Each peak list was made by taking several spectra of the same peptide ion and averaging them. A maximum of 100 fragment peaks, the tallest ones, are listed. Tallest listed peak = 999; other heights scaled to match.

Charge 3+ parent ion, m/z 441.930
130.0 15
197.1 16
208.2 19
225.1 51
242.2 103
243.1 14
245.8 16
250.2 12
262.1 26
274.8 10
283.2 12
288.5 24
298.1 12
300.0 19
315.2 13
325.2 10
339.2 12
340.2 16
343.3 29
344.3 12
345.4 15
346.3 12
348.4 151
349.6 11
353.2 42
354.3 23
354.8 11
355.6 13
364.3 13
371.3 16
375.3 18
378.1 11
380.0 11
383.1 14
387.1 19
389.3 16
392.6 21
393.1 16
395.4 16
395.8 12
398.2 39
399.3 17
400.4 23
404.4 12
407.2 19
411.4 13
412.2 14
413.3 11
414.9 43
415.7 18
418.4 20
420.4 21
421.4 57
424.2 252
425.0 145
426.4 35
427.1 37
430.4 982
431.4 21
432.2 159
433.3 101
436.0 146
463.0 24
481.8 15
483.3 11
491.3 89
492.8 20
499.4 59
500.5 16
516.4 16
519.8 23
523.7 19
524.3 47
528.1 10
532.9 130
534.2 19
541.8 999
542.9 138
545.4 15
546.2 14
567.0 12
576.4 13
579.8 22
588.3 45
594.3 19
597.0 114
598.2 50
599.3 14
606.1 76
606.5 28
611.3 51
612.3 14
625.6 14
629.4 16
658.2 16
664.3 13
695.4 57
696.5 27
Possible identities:
#1 LQTGQTPVVRPK: almost certain
Mods: none
Formula: C58H102N18O17
Calculated monoisotopic mass: 1322.7670 Da
Taxon: Schizosaccharomyces pombe
Order not shown by the fragments: G4-T6, P7-V8, V9-K12
Matched peaks: 499.4 [y4], 695.4 [y6], 348.4 [y6^2+], 491.3 [y9^2+], 541.8 [y10^2+], 606.1 [y11^2+], 242.2 [b2], 343.3 [b3], 597.0 [y11-18^2+], 225.1 [b2-17], 611.3 [b6-18], 436.0 [prec-18^3+], 500.5 [y4 iso1], 612.3 [b6-18 iso1], 696.5 [y6 iso1]

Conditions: The sample originates from Schizosaccharomyces pombe. The data were collected using CID fragmentation. Expect fragment mass errors of up to 0.5 m/z.